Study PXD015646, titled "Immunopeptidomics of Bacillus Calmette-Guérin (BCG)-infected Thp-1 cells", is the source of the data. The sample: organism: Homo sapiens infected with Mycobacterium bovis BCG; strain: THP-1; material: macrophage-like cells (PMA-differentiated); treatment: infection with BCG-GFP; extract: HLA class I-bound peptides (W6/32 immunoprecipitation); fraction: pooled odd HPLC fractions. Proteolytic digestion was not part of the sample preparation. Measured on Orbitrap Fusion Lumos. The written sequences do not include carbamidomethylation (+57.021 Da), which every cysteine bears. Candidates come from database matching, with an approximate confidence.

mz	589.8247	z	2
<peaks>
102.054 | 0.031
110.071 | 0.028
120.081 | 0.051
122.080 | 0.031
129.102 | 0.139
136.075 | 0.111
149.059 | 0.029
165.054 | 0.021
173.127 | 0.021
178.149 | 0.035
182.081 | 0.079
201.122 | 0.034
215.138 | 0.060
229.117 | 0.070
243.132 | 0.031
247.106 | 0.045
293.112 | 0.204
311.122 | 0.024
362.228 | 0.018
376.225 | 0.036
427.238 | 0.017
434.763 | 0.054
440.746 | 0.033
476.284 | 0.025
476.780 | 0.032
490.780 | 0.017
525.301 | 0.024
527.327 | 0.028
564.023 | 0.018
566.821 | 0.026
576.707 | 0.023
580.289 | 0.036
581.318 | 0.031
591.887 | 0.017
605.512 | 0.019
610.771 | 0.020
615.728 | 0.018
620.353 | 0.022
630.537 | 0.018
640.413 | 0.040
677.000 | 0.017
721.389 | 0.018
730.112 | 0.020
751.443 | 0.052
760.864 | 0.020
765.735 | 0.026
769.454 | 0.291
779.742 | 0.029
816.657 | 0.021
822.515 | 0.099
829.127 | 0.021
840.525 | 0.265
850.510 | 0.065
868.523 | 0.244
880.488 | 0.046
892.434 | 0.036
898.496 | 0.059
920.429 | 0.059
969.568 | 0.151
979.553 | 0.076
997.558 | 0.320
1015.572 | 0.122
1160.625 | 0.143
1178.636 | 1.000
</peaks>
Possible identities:
  ELRKLEVEY | very high
Formula: C53H87N13O17
Calculated mass: 1177.6343 Da
Precursor error: +0.5 ppm
Matched intensity: 66%
Bond coverage: 7 of 8
From protein: WW domain-binding protein 11 (WBP11, Q9Y2W2)
Observed mass: 1177.635 Da
Residues the ladder does not order: R3-K4
What each peak is: {"102.05": "a1", "136.08": "Imm-Y", "182.08": "y1", "215.14": "a2", "243.13": "b2", "293.11": "y2-H2O", "311.12": "y2", "376.23": "b6-H2O++", "434.76": "b7++", "525.30": "y8++", "527.33": "b4", "640.41": "b5", "751.44": "b6-H2O", "769.45": "b6", "840.53": "a7", "850.51": "b7-H2O", "868.52": "b7", "969.57": "a8", "979.55": "b8-H2O", "997.56": "b8", "1178.64": "precursor"}